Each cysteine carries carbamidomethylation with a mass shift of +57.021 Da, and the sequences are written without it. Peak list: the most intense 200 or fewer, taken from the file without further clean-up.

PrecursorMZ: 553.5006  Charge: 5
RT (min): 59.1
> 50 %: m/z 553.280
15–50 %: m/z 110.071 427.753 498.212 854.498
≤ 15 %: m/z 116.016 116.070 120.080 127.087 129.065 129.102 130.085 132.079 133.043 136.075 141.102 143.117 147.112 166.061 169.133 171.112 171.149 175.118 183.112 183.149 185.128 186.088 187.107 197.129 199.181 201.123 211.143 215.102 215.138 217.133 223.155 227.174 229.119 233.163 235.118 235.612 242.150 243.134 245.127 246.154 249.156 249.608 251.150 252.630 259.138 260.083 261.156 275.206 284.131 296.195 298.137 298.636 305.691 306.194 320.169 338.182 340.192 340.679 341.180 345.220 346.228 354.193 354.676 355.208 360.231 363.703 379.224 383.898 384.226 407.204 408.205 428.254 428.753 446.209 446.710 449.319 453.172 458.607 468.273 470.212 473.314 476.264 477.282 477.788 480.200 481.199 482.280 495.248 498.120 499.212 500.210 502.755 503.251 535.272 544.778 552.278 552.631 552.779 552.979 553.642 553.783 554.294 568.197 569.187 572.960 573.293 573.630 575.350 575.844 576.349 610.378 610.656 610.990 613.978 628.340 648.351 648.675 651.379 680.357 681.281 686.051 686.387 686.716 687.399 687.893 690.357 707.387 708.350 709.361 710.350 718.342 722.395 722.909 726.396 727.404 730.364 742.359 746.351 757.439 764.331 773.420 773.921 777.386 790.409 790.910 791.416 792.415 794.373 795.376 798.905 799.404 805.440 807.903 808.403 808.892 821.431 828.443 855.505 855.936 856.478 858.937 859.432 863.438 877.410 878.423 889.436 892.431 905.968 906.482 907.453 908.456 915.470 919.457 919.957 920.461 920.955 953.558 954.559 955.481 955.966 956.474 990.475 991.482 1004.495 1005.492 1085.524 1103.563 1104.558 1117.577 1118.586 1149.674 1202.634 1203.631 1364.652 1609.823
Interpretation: HISCPLLILHAEDDPVVPFHLGRK, probability 0.99
Chemical formula: C126H199N35O33S | Precursor error: -0.9 ppm | Intensity explained: 49% | Bonds covered: 18 of 23 | Source protein: Lysophosphatidylserine lipase ABHD12 (Abhd12, Q99LR1) | Residues: 320-343 | Neutral mass: 2762.467 Da
Labelled peaks: y1 = 147.112; y3 = 360.231; y4 = 473.314; y5 = 610.378; y5^2+ = 305.691; y6 = 757.439; y6^2+ = 379.224; y7 = 854.498; y7^2+ = 427.753; y8 = 953.558; y8^2+ = 477.282; y10 = 1149.674; y10^2+ = 575.350; y10^3+ = 383.898; y14^2+ = 790.409; y15^2+ = 858.937; y15^3+ = 572.960; y16^2+ = 915.470; y16^3+ = 610.656; y17^3+ = 648.351; y18^3+ = 686.051; b2 = 251.150; b3 = 338.182; b4 = 498.212; b4^2+ = 249.608; b5^2+ = 298.137; b6 = 708.350; b6^2+ = 354.676; b7 = 821.431; b11^2+ = 628.340; b14^2+ = 807.903; b16^2+ = 905.968; b17^2+ = 955.481; b21^2+ = 1202.634; y1-H2O = 129.102; y1-NH3 = 130.085; y16-H2O^2+ = 906.482; b3-H2O = 320.169; b4-H2O = 480.200; b14-H2O^2+ = 798.905; a2 = 223.155; a4 = 470.212; internal LG-CO = 143.117; internal PV-CO = 169.133; internal LG = 171.112; internal IS-H2O = 183.112; internal PL-CO = 183.149; internal PV = 197.129; internal LL-CO = 199.181; internal IS = 201.123; internal PL = 211.143; internal PF-CO = 217.133; internal LL = 227.174; internal PF = 245.127; internal PVV = 296.195; internal HAED = 453.172; imm(H) = 110.071; imm(F) = 120.080; imm(C(cam)) = 133.043; b5^2+ isotope = 298.636; y5^2+ isotope = 306.194; y7^2+ isotope = 428.254; y7^2+ 2nd isotope = 428.753; y8^2+ isotope = 477.788; b4-H2O isotope = 481.199; b4 isotope = 499.212; y15^3+ isotope = 573.293; y15^3+ 2nd isotope = 573.630; y16^3+ isotope = 610.990; y18^3+ isotope = 686.387; y18^3+ 2nd isotope = 686.716; y14^2+ isotope = 790.910; y14^2+ 2nd isotope = 791.416; b14^2+ isotope = 808.403; y7 isotope = 855.505; y15^2+ isotope = 859.432; y8 isotope = 954.559

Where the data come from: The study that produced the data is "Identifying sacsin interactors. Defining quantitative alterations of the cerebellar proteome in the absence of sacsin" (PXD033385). Species listed for the study: Homo sapiens and Mus musculus. Sample conditions: strain: C57BL/6; material: cerebellum; genotype: wild type; extract: whole tissue lysate (8 M urea); method: Orbitrap Exploris 480. Digestion protease: trypsin. Ion dissociation was performed by HCD.